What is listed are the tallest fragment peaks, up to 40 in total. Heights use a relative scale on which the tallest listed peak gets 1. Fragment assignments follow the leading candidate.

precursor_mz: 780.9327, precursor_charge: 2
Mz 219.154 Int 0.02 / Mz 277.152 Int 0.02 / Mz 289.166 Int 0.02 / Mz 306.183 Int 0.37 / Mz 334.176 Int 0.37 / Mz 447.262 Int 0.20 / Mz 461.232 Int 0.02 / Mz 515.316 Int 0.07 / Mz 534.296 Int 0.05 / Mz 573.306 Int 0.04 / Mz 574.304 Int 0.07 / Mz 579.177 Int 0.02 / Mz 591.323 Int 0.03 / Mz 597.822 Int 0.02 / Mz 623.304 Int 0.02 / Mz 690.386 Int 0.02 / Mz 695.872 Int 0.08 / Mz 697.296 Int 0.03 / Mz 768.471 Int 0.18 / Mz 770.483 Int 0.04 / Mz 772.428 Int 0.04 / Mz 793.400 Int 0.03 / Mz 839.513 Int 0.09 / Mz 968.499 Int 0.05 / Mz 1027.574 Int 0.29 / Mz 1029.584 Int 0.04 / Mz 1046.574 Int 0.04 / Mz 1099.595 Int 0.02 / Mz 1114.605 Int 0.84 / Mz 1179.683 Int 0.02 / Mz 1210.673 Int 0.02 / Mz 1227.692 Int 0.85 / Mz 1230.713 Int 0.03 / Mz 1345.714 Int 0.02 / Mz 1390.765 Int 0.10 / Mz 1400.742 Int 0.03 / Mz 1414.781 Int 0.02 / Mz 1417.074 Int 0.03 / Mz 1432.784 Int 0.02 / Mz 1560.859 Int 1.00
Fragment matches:
ion	m/z
y5	515.316
y7 +PR	768.471
y8 +A	839.513
y10 +GM	1027.574
y11 +S	1114.605
y12 +I	1227.692
y13 +Y	1390.765
y13²⁺	695.872
b2 +(+57.02)-IY	334.176
b3 +I	447.262
b4 +S	534.296
b5 +G	591.323
b7 +MA	793.400
y12-NH3	1210.673
b5-H2O	573.306
a2	306.183
p-NH3²⁺	772.428
p	1560.859
Top candidate: (+57.02)-IYISGMAPRPSLAK
How sure: fairly confident
Runners-up: none found
Modified residues: carbamidomethylation on the N-terminus
Elemental formula: C70H117N19O19S
Calculated mass: 1559.8494 Da
Precursor error: +0.9 ppm
Bond coverage: 8 of 13
Protein: Vitronectin (VTN, P04004)

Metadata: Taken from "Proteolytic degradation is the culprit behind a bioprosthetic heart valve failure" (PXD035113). Organism(s): Homo sapiens. Digestion was done with trypsin. Analysis was carried out on maXis.